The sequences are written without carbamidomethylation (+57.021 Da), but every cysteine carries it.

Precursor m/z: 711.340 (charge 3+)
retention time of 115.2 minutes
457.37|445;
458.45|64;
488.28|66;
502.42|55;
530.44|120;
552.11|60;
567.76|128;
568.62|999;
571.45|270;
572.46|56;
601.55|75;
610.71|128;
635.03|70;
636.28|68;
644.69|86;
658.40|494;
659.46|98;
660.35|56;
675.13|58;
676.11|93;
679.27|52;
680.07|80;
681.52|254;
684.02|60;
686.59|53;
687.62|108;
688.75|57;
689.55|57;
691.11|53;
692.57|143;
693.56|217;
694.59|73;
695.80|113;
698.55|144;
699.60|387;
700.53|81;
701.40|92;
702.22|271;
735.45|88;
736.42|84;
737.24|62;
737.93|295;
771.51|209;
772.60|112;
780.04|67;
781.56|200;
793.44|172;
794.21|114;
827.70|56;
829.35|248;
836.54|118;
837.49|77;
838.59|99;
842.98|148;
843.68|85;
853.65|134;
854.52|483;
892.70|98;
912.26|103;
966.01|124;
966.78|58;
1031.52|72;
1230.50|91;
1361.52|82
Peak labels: no assignments
Potential peptides: unassigned
Precursor neutral mass: 2130.998 Da

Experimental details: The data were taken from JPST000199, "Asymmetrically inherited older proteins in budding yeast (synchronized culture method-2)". In terms of species, the sample is from Saccharomyces cerevisiae. Sample conditions: run type: fraction series; material: mother cells; time: one synchronized cell cycle from virgin G1 cells; fraction: 9. Digestion of the proteins employed trypsin. Spectra from LTQ Orbitrap. Fragment masses are of low resolution, good to about 0.5 m/z.